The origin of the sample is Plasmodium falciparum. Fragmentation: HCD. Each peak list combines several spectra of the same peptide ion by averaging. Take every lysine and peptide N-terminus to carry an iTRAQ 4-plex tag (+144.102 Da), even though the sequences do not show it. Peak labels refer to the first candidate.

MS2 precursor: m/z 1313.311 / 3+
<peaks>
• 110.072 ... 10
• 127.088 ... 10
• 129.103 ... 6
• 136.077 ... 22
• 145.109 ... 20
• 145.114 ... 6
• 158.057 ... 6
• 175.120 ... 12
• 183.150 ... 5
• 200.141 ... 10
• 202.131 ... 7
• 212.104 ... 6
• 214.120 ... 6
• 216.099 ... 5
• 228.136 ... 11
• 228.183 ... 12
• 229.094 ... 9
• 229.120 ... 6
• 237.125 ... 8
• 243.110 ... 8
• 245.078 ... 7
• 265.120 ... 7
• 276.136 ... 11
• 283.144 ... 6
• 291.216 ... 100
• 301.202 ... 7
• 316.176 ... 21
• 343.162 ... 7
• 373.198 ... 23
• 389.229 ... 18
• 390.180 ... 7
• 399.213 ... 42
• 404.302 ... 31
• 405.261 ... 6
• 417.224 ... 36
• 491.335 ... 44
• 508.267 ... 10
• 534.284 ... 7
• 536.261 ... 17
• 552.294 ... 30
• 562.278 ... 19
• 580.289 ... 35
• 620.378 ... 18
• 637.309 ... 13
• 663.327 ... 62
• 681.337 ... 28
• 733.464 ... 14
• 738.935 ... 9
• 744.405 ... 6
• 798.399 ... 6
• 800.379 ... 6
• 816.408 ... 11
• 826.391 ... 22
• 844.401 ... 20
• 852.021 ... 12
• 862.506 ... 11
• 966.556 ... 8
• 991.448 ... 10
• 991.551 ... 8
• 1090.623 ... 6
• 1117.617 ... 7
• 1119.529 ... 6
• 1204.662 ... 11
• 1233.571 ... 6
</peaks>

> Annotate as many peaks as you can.
immonium Y 136.077, cleaved tag 145.109, NI-CO internal 200.141, b1+ 202.131, NV internal 214.120, NT internal 216.099, NI internal 228.136, ID internal 229.120, TY-CO internal 237.125, QN internal 243.110, DE internal 245.078, TY internal 265.120, FQ internal 276.136, y1+ 291.216, b2+ 316.176, NID internal 343.162, a3+ 389.229, FQN internal 390.180, b3-H2O+ 399.213, y2+ 404.302, b3+ 417.224, y3+ 491.335, a4+ 552.294, b4-H2O+ 562.278, b4+ 580.289, y4+ 620.378, b5-H2O+ 663.327, b5+ 681.337, y5+ 733.464, y10++ 738.935, a6+ 816.408, b6-H2O+ 826.391, b6+ 844.401, y12++ 852.021, y6+ 862.506, y14++ 966.556, y7+ 991.551, y8+ 1090.623, b8+ 1119.529, y9+ 1204.662, b9+ 1233.571

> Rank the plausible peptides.
GNTYTYFQNIDEDADDNDLLKNVEELESLK (prob. 99%)